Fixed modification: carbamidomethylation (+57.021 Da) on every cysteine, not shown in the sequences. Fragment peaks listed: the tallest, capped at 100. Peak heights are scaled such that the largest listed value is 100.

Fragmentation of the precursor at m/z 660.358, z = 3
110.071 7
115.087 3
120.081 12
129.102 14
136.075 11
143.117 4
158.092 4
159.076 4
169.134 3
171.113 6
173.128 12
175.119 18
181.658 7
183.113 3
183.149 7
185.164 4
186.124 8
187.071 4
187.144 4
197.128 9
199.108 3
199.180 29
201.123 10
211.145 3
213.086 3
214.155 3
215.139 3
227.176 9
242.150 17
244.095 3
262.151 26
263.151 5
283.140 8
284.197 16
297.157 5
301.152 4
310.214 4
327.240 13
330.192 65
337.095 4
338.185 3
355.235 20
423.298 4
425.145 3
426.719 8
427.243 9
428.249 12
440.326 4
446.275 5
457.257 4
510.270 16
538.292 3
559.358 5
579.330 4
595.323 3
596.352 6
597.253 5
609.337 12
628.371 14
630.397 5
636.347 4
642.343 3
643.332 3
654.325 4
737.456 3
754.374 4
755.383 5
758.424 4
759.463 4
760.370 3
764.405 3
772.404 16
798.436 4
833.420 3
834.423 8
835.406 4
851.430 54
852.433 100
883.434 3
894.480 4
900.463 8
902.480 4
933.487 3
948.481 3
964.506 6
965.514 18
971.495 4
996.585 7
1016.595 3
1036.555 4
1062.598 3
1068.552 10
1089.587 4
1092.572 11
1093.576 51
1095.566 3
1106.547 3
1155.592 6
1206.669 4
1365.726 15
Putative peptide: ISIDGKPISPAQYVATYR
Estimated confidence: 99%
Molecular formula: C90H143N23O27
Calculated monoisotopic mass: 1978.0524 Da
Explained intensity: 18%
Bond coverage: 12 of 17
From protein: Dihydrofolate synthase/folylpolyglutamate synthase (folC, I6Y0R5)
Taxon: Mycobacterium tuberculosis
Measured neutral mass: 1978.052 Da
Order not shown by the fragments: I3-K6, P7-I8, A15-T16
Ion assignments: {"imm(Y)": 136.075, "y1-NH3": 158.092, "a2": 173.128, "y1": 175.119, "b2-H2O": 183.113, "b2": 201.123, "y2": 338.185, "y4": 510.270, "y5": 609.337, "y6-NH3": 755.383, "y6": 772.404, "y7-NH3": 883.434, "y7": 900.463, "y17 2+": 933.487, "y8": 971.495, "b11-NH3": 1062.598, "y9": 1068.552, "y10": 1155.592, "y12": 1365.726}
Likely also present: LLGALPTLYDSR (2+, m/z 659.87): b2 227.176, y2 262.151, b3 284.197, b4 355.235, y6 754.374, y7 851.430, y10 1092.572

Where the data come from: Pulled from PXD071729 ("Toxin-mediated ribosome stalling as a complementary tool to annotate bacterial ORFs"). Taxon: Mycobacterium tuberculosis H37Rv. Peptides were generated by digestion with trypsin. The instrument was Orbitrap Eclipse.